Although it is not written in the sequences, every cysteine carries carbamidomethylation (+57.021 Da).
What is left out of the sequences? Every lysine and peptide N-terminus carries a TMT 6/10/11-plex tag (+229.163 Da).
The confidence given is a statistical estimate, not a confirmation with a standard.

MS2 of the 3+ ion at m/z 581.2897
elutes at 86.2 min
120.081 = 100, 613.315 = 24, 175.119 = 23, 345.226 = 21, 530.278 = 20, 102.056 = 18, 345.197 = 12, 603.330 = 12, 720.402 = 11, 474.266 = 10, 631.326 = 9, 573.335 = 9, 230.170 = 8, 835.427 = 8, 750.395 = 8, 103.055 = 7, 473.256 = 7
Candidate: DQGTFEDFVEGLR - 0.99
Formula: C74[13C]4H117N18[15N]O26; Measured neutral mass: 1740.847 Da; Residues whose order the peaks leave open: F5-E6, G11-L12
Peak annotations: immonium F at 120.081, b4-18 at 613.315, y1 at 175.119, y3 at 345.226, b3 at 530.278, immonium E at 102.056, b1 at 345.197, a4 at 603.330, y6 at 720.402, y4 at 474.266, b4 at 631.326, y5 at 573.335, cleaved tag at 230.170, y7 at 835.427, b2 at 473.256

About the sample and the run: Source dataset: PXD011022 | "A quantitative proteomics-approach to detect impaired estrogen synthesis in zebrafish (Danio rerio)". organism=Danio rerio. Sample conditions: material: liver; time: 21 days exposure. Digested with trypsin. MS used: Q Exactive.